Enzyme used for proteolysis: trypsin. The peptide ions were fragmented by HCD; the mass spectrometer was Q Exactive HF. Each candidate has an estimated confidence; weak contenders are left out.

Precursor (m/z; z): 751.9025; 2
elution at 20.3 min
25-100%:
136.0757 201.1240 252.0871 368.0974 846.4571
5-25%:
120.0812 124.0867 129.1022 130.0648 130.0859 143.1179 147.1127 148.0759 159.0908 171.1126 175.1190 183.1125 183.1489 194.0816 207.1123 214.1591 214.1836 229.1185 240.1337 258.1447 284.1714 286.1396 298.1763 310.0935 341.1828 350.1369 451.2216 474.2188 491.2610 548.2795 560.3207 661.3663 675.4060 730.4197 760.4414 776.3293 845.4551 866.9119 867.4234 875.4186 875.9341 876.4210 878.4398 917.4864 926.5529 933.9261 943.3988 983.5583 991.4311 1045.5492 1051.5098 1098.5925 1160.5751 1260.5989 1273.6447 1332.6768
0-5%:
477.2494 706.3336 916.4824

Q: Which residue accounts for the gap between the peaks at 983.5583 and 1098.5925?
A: The gap amounts to 115.0342; the matching residue is aspartate (D) at residue mass 115.0269.

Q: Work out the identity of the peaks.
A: 147.1127 -> y1; 284.1714 -> y2; 560.3207 -> y4; 730.4197 -> y6; 926.5529 -> y8; 983.5583 -> y9; 1098.5925 -> y10; 1332.6768 -> y12; 171.1126 -> b2; 258.1447 -> b3; 129.1022 -> y1-H2O; 130.0859 -> y1-NH3; 240.1337 -> b3-H2O; 143.1179 -> a2; 350.1369 -> SFD internal; 120.0812 -> Imm-F; 136.0757 -> Imm-Y

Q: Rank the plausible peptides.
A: VASFDGPVAVYLHK (prob. 0.99)

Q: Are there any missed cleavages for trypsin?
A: Missed sites: 0.

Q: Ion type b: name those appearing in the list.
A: b2 and b3.

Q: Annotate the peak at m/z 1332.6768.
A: m/z 1332.6768, ion y12, the last 12 residues (SFDGPVAVYLHK), charge 1+.

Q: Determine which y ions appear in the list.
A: y1, y2, y4, y6, y8, y9, y10 and y12.